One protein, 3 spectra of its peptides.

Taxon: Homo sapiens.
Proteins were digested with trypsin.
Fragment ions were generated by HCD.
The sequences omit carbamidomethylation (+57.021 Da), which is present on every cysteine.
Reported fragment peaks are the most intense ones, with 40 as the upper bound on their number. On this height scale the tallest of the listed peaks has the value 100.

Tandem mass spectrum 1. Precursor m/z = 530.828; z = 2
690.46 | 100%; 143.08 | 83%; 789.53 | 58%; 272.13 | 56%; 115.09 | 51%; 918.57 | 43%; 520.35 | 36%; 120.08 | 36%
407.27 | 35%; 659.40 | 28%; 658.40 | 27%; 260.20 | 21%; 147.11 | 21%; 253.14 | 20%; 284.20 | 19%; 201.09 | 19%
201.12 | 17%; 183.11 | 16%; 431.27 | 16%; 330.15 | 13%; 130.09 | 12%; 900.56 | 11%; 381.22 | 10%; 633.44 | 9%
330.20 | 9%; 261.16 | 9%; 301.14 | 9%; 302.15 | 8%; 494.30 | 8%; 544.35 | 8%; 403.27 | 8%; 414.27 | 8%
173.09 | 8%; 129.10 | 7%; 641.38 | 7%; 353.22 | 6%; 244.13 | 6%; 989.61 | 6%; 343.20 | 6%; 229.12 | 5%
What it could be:
- AAQ[+0.9840]VGLLFLK - confident, 99%
Assignments:
147.11,y1
260.20,y2
407.27,y3
520.35,y4
633.44,y5
690.46,y6
789.53,y7
918.57,y8
989.61,y9
143.08,b2
272.13,b3
129.10,y1-18
130.09,y1-17
115.09,a2
244.13,a3
173.09,internal AQ[+0.9840]-28
201.09,internal AQ[+0.9840]
201.12,internal Q[+0.9840]V-28
229.12,internal Q[+0.9840]V
261.16,internal LF
284.20,internal GLL
431.27,internal GLLF
120.08,imm(F)

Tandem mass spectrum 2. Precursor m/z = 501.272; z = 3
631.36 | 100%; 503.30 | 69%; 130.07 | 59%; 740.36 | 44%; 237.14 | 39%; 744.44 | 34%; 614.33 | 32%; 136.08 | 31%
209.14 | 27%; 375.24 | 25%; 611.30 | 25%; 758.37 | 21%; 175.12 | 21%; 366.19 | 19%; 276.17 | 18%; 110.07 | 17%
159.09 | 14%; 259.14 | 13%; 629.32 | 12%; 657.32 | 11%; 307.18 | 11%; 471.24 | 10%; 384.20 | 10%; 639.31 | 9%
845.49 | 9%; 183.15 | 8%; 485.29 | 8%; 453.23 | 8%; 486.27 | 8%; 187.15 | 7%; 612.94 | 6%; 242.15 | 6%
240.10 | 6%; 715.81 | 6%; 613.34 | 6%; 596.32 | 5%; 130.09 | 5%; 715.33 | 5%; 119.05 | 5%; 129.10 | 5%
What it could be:
- HVFSWTLQQVTR - confident, 99%
Assignments:
175.12,y1
276.17,y2
375.24,y3
503.30,y4
631.36,y5
744.44,y6
845.49,y7
237.14,b2
384.20,b3
471.24,b4
657.32,b5
758.37,b6
259.14,y2-17
485.29,y4-18
486.27,y4-17
613.34,y5-18
614.33,y5-17
307.18,y5-18^2
366.19,b3-18
453.23,b4-18
639.31,b5-18
740.36,b6-18
209.14,a2
242.15,internal LQ
110.07,imm(H)
159.09,imm(W)

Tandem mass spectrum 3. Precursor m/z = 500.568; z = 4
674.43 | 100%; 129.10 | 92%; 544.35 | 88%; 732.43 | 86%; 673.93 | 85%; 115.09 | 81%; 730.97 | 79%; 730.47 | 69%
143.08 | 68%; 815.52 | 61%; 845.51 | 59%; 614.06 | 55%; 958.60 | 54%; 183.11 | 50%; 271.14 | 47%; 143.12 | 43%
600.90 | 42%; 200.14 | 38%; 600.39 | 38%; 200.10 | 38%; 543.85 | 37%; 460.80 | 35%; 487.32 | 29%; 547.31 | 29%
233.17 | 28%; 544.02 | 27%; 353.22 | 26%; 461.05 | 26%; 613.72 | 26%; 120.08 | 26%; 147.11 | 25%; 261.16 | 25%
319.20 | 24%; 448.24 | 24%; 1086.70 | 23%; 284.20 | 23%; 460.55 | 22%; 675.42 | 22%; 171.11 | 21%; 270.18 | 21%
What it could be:
- AAQVGLLFLKLLGKVETAK - confident, 99%
Assignments:
147.11,y1
319.20,y3
448.24,y4
547.31,y5
732.43,y7
845.51,y8
958.60,y9
1086.70,y10
543.85,y10^2
600.39,y11^2
673.93,y12^2
730.47,y13^2
487.32,y13^3
815.52,y15^2
544.02,y15^3
143.08,b2
271.14,b3
129.10,y1-18
200.14,y2-18
115.09,a2
143.12,internal GL-28
171.11,internal GL
200.10,internal AQ
233.17,internal LF-28
261.16,internal LF
270.18,internal VGL
284.20,internal GLL
120.08,imm(F)
600.90,y11^2+i
674.43,y12^2+i
730.97,y13^2+i

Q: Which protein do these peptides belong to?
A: TELO2-interacting protein 2 (TTI2, Q6NXR4).

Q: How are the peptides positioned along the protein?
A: AAQVGLLFLK (113-122), AAQVGLLFLKLLGKVETAK (113-131), HVFSWTLQQVTR (227-238).

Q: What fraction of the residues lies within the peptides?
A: 31 of 508 residues (6%).